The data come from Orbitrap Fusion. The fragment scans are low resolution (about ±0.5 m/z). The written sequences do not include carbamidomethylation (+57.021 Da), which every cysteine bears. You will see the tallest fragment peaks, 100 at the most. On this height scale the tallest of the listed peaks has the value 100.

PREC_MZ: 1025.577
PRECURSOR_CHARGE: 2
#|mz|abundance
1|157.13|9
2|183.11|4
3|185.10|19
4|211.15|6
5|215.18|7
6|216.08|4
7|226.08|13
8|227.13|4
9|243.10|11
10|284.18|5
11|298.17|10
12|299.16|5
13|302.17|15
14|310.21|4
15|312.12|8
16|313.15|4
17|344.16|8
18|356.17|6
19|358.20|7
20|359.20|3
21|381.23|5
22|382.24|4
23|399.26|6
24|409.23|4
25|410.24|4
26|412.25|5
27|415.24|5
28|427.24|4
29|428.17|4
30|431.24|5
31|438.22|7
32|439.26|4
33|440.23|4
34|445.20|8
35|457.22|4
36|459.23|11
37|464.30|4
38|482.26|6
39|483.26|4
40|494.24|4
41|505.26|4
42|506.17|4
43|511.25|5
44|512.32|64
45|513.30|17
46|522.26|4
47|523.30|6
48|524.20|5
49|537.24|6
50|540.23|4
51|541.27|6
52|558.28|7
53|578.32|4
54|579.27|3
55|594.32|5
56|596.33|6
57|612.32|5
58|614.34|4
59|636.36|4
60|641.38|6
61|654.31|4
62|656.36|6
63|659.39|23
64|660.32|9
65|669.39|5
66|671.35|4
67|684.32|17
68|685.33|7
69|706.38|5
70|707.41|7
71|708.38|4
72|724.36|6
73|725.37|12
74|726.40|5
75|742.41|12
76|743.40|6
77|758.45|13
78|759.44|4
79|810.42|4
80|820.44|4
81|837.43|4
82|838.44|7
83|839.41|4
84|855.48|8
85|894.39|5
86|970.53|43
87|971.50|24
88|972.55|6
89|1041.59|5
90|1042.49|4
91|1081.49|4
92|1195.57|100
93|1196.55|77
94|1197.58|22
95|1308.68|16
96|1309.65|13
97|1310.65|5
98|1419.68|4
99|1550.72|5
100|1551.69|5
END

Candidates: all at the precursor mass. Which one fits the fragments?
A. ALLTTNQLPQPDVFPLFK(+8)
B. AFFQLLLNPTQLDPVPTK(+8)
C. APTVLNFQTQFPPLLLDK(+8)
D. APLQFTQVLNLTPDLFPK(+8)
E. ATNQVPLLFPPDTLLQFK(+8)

(A)
Count the b and y ions that match: 15 for A, 1 for B, 7 for C, 4 for D and 6 for E.

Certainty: 99%
Peak annotations: 157.13 (a2) | 185.10 (b2) | 284.18 (y2-H2O) | 298.17 (b3) | 302.17 (y2) | 381.23 (b4-H2O) | 399.26 (b4) | 415.24 (y3) | 482.26 (b5-H2O) | 512.32 (y4) | 513.30 (y4 isotope) | 596.33 (b6-H2O) | 614.34 (b6) | 641.38 (y5-H2O) | 659.39 (y5) | 660.32 (y5 isotope) | 724.36 (b7-H2O) | 725.37 (b7-NH3) | 726.40 (b7-NH3 isotope) | 742.41 (b7) | 743.40 (b7 isotope) | 758.45 (y6) | 759.44 (y6 isotope) | 837.43 (b8-H2O) | 838.44 (b8-NH3) | 839.41 (b8-NH3 isotope) | 970.53 (y8) | 971.50 (y8 isotope) | 1195.57 (y10) | 1196.55 (y10 isotope) | 1308.68 (y11) | 1309.65 (y11 isotope)